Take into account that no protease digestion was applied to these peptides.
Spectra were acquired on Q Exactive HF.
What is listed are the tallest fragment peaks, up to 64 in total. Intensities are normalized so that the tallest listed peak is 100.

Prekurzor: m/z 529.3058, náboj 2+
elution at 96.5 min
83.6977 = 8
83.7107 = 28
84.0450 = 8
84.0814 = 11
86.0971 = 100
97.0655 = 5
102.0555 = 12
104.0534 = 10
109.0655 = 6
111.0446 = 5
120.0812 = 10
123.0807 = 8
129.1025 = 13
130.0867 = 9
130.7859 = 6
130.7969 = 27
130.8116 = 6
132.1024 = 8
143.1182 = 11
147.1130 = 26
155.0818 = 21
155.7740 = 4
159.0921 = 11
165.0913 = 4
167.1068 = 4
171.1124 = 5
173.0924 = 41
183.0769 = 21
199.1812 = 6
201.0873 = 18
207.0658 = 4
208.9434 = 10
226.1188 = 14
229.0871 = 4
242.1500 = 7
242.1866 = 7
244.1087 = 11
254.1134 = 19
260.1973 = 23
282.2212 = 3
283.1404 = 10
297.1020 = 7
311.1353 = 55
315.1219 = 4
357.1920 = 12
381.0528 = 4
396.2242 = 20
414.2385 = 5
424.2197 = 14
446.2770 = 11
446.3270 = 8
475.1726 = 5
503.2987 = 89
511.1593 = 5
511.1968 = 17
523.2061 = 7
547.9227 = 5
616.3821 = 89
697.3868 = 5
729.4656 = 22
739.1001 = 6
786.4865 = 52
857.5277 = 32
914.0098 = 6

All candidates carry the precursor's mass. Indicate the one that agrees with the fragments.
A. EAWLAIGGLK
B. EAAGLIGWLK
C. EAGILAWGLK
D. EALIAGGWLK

(B)

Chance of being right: 99%
Labelled peaks: 147.11 y1, 260.20 y2, 446.28 y3, 503.30 y4, 616.38 y5, 729.47 y6, 786.49 y7, 857.53 y8, 201.09 b2, 129.10 y1-H2O, 130.09 y1-NH3, 242.19 y2-H2O, 183.08 b2-H2O, 254.11 b3-H2O, 311.14 b4-H2O, 424.22 b5-H2O, 102.06 a1, 173.09 a2, 143.12 internal GL-CO, 171.11 internal GL, 242.15 internal AGL, 244.11 internal GW, 357.19 internal IGW, 84.05 E-H2O immonium, 84.08 K-NH3 immonium, 86.10 L/I immonium, 159.09 W immonium